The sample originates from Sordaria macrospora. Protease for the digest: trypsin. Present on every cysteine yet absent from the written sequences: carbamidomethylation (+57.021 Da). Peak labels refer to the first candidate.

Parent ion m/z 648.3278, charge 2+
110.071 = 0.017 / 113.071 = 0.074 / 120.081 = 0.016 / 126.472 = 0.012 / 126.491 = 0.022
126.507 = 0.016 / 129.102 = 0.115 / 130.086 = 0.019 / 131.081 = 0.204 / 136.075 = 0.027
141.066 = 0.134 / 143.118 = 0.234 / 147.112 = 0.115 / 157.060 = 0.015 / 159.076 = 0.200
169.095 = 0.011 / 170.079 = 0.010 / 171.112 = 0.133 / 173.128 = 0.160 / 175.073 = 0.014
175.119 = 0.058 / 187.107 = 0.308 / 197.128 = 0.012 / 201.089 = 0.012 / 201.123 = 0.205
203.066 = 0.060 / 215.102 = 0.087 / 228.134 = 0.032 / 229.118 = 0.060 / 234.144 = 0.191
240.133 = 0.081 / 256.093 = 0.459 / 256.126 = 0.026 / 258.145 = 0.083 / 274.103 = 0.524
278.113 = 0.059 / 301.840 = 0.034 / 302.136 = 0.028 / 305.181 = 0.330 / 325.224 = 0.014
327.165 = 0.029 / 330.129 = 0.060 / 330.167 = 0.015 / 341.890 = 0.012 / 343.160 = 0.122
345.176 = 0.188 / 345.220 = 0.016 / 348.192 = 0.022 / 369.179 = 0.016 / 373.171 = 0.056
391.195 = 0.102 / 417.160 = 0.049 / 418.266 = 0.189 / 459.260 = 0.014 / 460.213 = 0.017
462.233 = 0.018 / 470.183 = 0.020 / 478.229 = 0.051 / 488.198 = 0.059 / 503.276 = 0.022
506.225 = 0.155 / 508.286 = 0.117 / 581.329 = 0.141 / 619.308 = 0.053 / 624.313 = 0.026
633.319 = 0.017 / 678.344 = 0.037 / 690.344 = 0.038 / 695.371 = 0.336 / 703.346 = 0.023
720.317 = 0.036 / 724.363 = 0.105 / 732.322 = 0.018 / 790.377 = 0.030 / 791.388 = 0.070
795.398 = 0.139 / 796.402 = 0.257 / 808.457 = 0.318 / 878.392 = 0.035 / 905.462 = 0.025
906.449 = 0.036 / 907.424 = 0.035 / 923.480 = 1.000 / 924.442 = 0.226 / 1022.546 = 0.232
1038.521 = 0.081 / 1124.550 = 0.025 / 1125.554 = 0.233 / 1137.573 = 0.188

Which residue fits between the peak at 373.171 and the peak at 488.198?
The residue matching the gap of 115.027 is aspartate (D), residue mass 115.027.

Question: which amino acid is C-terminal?
That is lysine (K).

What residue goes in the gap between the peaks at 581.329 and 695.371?
Observed difference: 114.042. Matching residue: asparagine (N). Residue mass: 114.043.

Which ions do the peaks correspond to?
{"147.112": "y1", "234.144": "y2", "305.181": "y3", "418.266": "y4", "581.329": "y5", "695.371": "y6", "348.192": "y6^2", "808.457": "y7", "923.480": "y8", "1022.546": "y9", "1137.573": "y10", "159.076": "b2", "274.103": "b3", "373.171": "b4", "488.198": "b5", "878.392": "b8", "129.102": "y1-H2O", "130.086": "y1-NH3", "678.344": "y6-NH3", "905.462": "y8-H2O", "906.449": "y8-NH3", "141.066": "b2-H2O", "256.093": "b3-H2O", "470.183": "b5-H2O", "131.081": "a2", "345.176": "a4", "175.073": "internal-SD-CO", "187.107": "internal-DV-CO", "201.123": "internal-DL-CO", "203.066": "internal-SD", "215.102": "internal-DV", "228.134": "internal-LN", "229.118": "internal-DL", "278.113": "internal-NY", "302.136": "internal-SDV", "330.129": "internal-DVD", "343.160": "internal-DLN", "391.195": "internal-LNY", "417.160": "internal-SDVD", "462.233": "internal-NYIA", "506.225": "internal-DLNY", "136.075": "Y immonium"}

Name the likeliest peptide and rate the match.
{"ASDVDLNYIASK": "99%"}

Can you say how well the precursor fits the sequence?
Calc. m/z 648.3275, error +0.4 ppm.

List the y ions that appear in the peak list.
y1, y2, y3, y4, y5, y6, y7, y8, y9 and y10.

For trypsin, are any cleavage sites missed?
No missed cleavages.

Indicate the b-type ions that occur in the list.
b2, b3, b4, b5 and b8.